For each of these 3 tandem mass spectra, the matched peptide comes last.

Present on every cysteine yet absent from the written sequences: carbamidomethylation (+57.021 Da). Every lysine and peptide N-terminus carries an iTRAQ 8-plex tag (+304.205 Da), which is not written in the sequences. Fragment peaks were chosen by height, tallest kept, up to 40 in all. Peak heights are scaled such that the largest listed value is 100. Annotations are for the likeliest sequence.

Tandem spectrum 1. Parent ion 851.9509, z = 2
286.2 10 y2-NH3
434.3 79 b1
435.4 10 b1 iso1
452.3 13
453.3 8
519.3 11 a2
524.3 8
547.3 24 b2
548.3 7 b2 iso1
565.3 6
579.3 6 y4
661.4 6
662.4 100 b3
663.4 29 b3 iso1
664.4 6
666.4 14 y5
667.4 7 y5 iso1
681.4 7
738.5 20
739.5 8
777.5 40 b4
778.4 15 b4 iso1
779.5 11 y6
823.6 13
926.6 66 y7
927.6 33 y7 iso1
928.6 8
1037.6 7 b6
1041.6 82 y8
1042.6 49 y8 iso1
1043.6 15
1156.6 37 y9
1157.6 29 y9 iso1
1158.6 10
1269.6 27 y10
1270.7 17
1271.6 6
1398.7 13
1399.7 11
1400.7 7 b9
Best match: ELN(deam)DFISYLQR
Reliability: 0.99
Lower-ranked matches: none close

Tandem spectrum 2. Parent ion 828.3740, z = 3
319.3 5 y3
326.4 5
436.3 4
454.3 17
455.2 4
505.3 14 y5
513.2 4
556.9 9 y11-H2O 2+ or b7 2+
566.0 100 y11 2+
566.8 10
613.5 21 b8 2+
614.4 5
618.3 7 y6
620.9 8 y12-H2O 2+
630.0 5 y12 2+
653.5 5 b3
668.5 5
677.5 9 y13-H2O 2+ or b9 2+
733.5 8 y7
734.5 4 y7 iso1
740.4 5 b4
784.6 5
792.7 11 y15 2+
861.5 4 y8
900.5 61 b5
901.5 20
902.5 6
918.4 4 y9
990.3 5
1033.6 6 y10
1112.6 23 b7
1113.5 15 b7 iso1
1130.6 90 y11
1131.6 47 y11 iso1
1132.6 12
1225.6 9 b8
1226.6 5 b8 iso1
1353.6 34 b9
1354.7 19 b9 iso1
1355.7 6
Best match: STCSCPDLQPN(deam)GQDLGESGR
Reliability: 0.98
Lower-ranked matches: none close

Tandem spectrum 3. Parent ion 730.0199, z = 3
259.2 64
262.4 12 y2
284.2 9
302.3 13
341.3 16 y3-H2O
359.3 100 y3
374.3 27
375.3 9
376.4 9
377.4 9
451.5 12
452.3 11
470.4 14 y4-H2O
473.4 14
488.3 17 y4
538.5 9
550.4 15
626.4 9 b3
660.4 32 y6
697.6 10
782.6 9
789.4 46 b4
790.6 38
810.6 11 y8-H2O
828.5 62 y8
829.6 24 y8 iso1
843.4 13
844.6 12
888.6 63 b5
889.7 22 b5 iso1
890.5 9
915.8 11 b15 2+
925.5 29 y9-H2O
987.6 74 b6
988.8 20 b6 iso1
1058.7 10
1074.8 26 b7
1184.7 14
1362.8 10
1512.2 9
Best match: ASYYVVSGNDPAN(deam)GEPSR
Reliability: 0.90
Lower-ranked matches: none close

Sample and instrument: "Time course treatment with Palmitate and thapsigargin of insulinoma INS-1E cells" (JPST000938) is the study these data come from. In terms of species, the sample is from Rattus rattus. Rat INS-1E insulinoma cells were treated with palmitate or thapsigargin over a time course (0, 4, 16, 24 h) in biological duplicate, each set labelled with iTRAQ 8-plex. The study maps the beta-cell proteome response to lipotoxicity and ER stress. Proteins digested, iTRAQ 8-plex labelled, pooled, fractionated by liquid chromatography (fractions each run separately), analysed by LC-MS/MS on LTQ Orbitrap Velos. Proteins were proteolysed with trypsin. The mass spectrometer used was LTQ Orbitrap Velos, with CID as the fragmentation method. Fragment tolerance: 0.5 m/z.